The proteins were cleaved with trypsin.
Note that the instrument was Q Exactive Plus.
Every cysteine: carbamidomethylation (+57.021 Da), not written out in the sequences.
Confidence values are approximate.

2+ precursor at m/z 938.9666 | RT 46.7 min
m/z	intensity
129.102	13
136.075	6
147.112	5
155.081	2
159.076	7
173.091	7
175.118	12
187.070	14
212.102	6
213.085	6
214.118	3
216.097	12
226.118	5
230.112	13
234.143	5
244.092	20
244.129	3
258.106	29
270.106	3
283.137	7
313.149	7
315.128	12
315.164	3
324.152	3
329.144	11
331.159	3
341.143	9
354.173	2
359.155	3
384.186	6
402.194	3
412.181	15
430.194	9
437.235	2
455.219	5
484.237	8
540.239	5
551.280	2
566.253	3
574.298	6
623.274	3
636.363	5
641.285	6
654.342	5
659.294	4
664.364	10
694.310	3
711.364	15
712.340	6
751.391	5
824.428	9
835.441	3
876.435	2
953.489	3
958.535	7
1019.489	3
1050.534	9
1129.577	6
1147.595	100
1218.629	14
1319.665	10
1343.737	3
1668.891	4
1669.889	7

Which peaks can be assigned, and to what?
- 147.112: y1
- 234.143: y2
- 484.237: y4
- 654.342: y6
- 711.364: y7
- 953.489: y9
- 1050.534: y10
- 1147.595: y11
- 574.298: y11++
- 1218.629: y12
- 1319.665: y13
- 187.070: b2
- 258.106: b3
- 329.144: b4
- 430.194: b5
- 659.294: b7
- 129.102: y1-H2O
- 1129.577: y11-H2O
- 412.181: b5-H2O
- 540.239: b6-H2O
- 641.285: b7-H2O
- 159.076: a2
- 230.112: a3
- 402.194: a5
- 155.081: int. AT-H2O
- 173.091: int. AT
- 214.118: int. AAA
- 226.118: int. AAT-H2O
- 244.129: int. AAT
- 313.149: int. TQT-H2O
- 315.164: int. AAAT
- 324.152: int. PPE
- 331.159: int. TQT
- 437.235: int. PPEL
- 551.280: int. PPELGG
- 136.075: Y immonium

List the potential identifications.
DAAATQTAPPELGGISYSK [99%]

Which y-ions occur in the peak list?
y1, y2, y4, y6, y7, y9, y10, y11, y12 and y13.

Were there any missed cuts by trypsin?
No, none.

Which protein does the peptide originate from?
Uncharacterized protein (PTTT1_LOCUS33850, A0A8J9TGS8), residues 19 to 37.

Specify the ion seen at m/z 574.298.
Identity of m/z 574.298: y11++ - the last 11 residues (PPELGGISYSK), charge 2+.